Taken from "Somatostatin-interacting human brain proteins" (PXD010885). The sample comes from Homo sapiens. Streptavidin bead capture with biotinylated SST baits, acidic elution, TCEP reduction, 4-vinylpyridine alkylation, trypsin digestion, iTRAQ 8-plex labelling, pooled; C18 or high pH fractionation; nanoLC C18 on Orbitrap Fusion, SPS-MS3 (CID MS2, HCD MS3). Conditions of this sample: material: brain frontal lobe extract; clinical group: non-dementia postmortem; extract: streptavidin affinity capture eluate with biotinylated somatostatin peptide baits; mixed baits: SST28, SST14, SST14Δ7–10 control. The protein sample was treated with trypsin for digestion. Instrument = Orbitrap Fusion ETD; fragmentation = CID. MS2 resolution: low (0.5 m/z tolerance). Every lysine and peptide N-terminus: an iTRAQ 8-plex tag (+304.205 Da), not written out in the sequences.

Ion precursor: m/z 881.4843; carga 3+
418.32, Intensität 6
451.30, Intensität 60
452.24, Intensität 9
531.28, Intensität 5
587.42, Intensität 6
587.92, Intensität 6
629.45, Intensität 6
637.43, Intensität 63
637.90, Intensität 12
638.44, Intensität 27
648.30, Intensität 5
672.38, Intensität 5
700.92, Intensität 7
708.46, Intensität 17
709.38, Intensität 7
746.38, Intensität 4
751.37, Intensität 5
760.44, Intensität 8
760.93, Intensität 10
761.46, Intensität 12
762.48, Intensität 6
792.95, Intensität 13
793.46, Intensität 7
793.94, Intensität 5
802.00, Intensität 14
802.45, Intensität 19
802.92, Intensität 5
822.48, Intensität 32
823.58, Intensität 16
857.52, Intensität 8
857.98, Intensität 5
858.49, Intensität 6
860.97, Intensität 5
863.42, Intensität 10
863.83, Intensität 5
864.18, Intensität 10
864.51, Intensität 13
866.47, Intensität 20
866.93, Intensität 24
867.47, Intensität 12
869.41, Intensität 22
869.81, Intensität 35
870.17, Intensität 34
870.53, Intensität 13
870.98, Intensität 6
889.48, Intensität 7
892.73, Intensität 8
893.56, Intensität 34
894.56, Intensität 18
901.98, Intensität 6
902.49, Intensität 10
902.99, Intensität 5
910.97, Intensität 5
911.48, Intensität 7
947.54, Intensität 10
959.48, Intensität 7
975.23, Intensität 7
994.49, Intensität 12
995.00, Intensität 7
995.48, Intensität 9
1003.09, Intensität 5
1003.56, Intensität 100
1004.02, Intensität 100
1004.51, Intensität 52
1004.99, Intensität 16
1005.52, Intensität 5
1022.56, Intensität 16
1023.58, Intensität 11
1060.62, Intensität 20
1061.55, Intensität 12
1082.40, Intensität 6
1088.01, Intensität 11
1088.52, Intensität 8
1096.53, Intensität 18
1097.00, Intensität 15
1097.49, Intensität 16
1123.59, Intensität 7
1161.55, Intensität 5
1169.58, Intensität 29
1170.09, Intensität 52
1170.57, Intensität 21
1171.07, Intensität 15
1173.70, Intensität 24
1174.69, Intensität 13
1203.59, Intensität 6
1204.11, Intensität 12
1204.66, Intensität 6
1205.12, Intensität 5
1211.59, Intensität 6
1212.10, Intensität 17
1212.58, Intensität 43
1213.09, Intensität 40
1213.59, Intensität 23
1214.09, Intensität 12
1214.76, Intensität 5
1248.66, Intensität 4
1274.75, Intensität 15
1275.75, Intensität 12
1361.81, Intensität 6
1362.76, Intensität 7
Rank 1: INTQWLLTSGTTEANAWK
Estimated probability: 0.99
Formula: C105[13C]14H188N30[15N]2O35
Mass error: -0.5 ppm
Intensity explained: 40%
Backbone bonds with an ion: 14 of 17
Source protein: Streptavidin (P22629)
Residues: 128-145
Taxon: Streptomyces avidinii
Annotated peaks: 418.32 (b1), 451.30 (y1), 452.24 (y1 13C), 637.43 (y2), 672.38 (b9-H2O++), 700.92 (b10-H2O++), 708.46 (y3), 709.38 (y3 13C), 760.44 (b11++), 761.46 (b4), 762.48 (b4 13C), 802.00 (b12-H2O++), 822.48 (y4), 823.58 (y4 13C), 866.47 (b13-H2O++), 893.56 (y5), 894.56 (y5 13C), 901.98 (b14-H2O++), 910.97 (b14++), 947.54 (b5), 994.49 (b16-H2O++), 1003.56 (b16++), 1022.56 (y6), 1023.58 (y6 13C), 1060.62 (b6), 1061.55 (b6 13C), 1096.53 (b17++), 1123.59 (y7), 1173.70 (b7), 1174.69 (b7 13C), 1274.75 (b8), 1275.75 (b8 13C), 1361.81 (b9), 1362.76 (b9 13C)